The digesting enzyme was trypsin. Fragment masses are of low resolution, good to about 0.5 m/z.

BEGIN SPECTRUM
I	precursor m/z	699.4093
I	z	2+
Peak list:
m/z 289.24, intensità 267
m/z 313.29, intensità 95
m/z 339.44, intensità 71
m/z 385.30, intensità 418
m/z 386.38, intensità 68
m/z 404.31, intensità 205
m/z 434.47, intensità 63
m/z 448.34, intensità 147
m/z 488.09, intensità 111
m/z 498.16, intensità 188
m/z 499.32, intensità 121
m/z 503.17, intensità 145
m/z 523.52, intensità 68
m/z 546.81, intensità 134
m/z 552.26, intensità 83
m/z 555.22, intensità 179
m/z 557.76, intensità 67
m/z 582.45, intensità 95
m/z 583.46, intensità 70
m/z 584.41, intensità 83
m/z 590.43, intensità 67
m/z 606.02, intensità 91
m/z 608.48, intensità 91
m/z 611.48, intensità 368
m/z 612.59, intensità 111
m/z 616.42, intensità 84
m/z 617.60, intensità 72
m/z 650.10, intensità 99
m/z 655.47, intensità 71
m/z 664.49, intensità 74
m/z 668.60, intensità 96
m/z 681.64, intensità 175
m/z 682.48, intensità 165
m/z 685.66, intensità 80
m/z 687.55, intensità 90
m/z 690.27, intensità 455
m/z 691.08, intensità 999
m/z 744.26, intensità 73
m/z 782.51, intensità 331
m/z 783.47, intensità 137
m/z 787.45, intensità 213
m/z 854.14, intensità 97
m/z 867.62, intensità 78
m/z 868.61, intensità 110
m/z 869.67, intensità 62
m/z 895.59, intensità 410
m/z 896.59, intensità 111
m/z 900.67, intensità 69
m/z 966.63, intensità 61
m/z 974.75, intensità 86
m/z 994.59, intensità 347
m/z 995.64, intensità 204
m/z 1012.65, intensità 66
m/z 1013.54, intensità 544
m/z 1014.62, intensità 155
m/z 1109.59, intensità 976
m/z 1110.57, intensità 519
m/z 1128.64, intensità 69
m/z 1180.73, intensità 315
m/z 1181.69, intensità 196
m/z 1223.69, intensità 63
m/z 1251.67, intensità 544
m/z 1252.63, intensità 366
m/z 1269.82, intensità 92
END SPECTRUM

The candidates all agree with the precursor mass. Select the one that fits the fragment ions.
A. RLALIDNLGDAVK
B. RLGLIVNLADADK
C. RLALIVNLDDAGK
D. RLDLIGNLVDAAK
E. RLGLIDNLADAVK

D (RLDLIGNLVDAAK). b and y ions matched: 4 for A, 3 for B, 2 for C, 21 for D and 9 for E.

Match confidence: 99%
Fragment assignments:
y(3)	289.24
b(3)	385.30
y(4)	404.31
b(8)²⁺	448.34
b(4) or b(9)²⁺	498.16
y(5)	503.17
b(5)	611.48
b(5) M+1	612.59
y(6)	616.42
b(6)	668.60
precursor-H2O²⁺	690.27
b(7)	782.51
b(7) M+1	783.47
y(8)	787.45
a(8)	867.62
b(8)	895.59
b(8) M+1	896.59
y(9)	900.67
a(9)	966.63
b(9)	994.59
b(9) M+1	995.64
y(10)	1013.54
y(10) M+1	1014.62
b(10)	1109.59
b(10) M+1	1110.57
y(11)	1128.64
b(11)	1180.73
b(11) M+1	1181.69
b(12)	1251.67
b(12) M+1	1252.63